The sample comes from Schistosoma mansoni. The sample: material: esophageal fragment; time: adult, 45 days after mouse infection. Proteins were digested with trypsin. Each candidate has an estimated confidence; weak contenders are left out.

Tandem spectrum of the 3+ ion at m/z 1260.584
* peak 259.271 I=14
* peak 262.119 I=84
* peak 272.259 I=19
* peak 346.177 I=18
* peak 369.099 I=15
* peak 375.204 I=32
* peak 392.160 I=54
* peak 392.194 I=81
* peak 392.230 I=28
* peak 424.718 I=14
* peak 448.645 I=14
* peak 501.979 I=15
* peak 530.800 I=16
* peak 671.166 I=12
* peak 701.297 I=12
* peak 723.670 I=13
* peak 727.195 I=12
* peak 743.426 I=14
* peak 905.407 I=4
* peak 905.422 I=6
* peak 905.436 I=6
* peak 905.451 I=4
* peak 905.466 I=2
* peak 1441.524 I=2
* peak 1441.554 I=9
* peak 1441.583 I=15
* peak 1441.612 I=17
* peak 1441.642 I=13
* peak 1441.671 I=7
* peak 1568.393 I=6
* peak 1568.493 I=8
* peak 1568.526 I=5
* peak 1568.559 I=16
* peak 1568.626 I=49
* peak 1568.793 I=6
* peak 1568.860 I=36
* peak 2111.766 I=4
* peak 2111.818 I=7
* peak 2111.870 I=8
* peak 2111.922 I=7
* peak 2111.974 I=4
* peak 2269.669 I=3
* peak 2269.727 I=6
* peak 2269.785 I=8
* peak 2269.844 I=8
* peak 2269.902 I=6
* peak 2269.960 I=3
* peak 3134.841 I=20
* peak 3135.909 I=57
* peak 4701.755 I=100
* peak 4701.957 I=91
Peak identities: 905.436 [y8]; 1441.612 [y12]; 262.119 [b2 +FN]; 375.204 [b3 +L]
Peptide: FNLQAQLTSLQM(ox)DYDNLQAKYDEESEEASNLR [weak, 60%]